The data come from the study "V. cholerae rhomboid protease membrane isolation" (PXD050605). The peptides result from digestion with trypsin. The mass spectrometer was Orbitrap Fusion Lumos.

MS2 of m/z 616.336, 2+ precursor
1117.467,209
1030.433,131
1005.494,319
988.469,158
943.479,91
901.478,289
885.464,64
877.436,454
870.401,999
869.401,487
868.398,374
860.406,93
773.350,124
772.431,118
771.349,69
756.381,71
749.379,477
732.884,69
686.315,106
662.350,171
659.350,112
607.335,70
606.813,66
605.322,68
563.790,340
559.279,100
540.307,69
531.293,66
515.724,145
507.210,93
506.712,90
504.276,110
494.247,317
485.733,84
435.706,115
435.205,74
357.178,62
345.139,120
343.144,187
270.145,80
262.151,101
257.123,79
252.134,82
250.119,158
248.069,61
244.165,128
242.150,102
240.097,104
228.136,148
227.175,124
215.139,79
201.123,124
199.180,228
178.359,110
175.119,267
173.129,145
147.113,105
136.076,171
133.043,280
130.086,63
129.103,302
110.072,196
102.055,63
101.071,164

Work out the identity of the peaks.
175.119 = y1, 262.151 = y2, 504.276 = y4, 605.322 = y5, 662.350 = y6, 749.379 = y7, 877.436 = y8, 1005.494 = y9, 227.175 = b2, 860.406 = y8-NH3, 988.469 = y9-NH3, 494.247 = y9-H2O++, 199.180 = a2, 607.335 = p-H2O++, 101.071 = Q immonium, 102.055 = E immonium

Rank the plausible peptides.
* LLQQSGTLESR [secure, 99%]